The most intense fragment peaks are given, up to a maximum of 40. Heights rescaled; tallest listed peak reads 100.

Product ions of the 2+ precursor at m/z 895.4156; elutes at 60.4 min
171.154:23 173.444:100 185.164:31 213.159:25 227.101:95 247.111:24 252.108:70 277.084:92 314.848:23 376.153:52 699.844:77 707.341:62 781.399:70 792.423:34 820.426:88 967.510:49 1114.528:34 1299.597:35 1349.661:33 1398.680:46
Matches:
1. HNPTGTVLFM(+15.99)GQVM(+15.99)EP [very likely, 90%]
PTMs: oxidation on M10 and oxidation on M14 | Formula: C77H120N20O25S2 | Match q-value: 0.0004 | Protein: Plasminogen activator inhibitor 1 (SERPINE1, P05121) | Position in protein: 387-402 | Protein's organism: Homo sapiens | Measured neutral mass: 1788.817 Da
Ion assignments:
* 252.108 = b2
* 707.341 = b7
* 820.426 = b8
* 967.510 = b9
* 1114.528 = b10
* 1299.597 = b12
* 1398.680 = b13
* 699.844 = b13²⁺
* 227.101 = y2-H2O
* 185.164 = int VL-CO
* 213.159 = int VL
* 247.111 = int VM(+15.99)
* 277.084 = int M(+15.99)E
* 376.153 = int VM(+15.99)E

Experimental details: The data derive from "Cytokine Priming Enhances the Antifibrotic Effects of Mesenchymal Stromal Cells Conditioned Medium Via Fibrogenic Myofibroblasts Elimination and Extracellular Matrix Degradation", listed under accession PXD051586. Source organism: Homo sapiens. Conditions of this sample: strain: adipose-derived mesenchymal stromal cells; material: conditioned medium; treatment: none (resting); extract: proteins retained on 3 kDa filter. Proteins were cut into peptides with trypsin. The spectra were recorded on Orbitrap Fusion.